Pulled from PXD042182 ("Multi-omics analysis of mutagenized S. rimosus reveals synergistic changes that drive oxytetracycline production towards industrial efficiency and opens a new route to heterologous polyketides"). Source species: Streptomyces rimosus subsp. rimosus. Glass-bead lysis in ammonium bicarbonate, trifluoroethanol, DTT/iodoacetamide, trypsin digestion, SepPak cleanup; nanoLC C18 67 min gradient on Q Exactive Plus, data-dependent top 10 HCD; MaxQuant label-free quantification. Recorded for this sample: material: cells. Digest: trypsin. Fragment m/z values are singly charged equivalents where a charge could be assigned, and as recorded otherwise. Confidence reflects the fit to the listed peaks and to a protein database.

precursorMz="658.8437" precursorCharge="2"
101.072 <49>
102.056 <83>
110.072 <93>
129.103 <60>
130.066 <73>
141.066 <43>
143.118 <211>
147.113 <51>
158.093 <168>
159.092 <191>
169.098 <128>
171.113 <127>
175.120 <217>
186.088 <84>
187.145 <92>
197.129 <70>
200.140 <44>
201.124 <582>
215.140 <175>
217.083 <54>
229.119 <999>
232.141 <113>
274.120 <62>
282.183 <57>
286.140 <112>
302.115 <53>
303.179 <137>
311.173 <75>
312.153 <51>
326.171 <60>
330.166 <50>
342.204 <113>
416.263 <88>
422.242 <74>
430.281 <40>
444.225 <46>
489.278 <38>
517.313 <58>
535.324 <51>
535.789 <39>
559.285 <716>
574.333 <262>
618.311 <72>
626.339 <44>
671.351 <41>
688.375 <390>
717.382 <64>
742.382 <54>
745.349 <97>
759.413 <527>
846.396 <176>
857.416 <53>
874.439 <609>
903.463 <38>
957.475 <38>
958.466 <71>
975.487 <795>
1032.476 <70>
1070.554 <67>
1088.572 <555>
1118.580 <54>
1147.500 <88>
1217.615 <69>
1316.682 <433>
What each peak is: 229.119 b2+, 975.487 y10+, 874.439 y9+, 201.124 a2+, 1088.572 y11+, 759.413 y8+, 1316.682 prec+, 688.375 y7+, 574.333 y6+, 175.120 y1+, 215.140 int. LT, 158.093 y1-NH3+, 303.179 y3+, 232.141 y2+, 342.204 b3+, 187.145 int. LT-CO, 416.263 y4+, 186.088 int. AN, 102.056 E immonium, 958.466 y10-NH3+, 197.129 int. LT-H2O, 1217.615 y12+, 1070.554 y11-H2O+, 517.313 y5+, 217.083 int. TD, 742.382 y8-NH3+, 857.416 y9-NH3+, 330.166 int. LTD, 671.351 y7-NH3+, 535.789 y11-H2O++, 957.475 y10-H2O+
Peptide candidates:
#1 VELTDANGTLAGR, firm
Mods: none
Precursor mass error: -0.3 ppm
Protein's organism: Streptomyces rimosus